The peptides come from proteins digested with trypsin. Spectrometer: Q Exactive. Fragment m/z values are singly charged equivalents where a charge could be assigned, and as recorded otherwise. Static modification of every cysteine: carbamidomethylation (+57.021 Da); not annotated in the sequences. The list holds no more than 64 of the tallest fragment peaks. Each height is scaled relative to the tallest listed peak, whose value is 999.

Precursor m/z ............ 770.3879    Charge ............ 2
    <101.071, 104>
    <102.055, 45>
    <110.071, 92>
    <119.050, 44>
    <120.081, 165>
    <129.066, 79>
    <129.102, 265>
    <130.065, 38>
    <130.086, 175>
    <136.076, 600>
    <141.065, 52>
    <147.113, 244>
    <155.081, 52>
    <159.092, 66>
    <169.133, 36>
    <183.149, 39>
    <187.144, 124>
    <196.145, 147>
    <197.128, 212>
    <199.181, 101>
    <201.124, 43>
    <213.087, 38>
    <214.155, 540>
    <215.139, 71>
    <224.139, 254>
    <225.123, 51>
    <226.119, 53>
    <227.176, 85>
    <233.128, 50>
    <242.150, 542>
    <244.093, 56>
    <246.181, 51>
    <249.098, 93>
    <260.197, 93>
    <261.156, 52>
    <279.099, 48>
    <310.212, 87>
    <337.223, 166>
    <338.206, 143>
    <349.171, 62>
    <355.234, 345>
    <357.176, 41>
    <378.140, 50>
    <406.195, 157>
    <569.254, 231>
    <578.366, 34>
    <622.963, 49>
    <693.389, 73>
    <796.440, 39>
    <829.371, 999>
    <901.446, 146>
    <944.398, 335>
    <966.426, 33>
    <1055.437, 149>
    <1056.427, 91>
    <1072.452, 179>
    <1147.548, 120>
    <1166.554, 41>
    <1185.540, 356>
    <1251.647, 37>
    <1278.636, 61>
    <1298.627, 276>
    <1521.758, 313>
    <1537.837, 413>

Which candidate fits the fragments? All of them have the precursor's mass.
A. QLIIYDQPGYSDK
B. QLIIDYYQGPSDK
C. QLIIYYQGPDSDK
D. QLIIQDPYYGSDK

Candidate D: QLIIQDPYYGSDK.

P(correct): 99%
Fragment ions: 101.071 [a1], 129.102 [y1-H2O], 130.086 [y1-NH3], 136.076 [imm. Y], 147.113 [y1], 199.181 [int LI-CO], 213.087 [int DP], 214.155 [a2], 224.139 [b2-H2O], 225.123 [b2-NH3], 227.176 [int LI], 242.150 [b2], 244.093 [int QD], 337.223 [b3-H2O], 338.206 [b3-NH3], 349.171 [y3], 355.234 [b3], 357.176 [int IQD], 406.195 [y4], 569.254 [y5], 578.366 [b5-H2O], 693.389 [b6-H2O], 829.371 [y7], 944.398 [y8], 1055.437 [y9-NH3], 1072.452 [y9], 1185.540 [y10], 1278.636 [b11], 1298.627 [y11]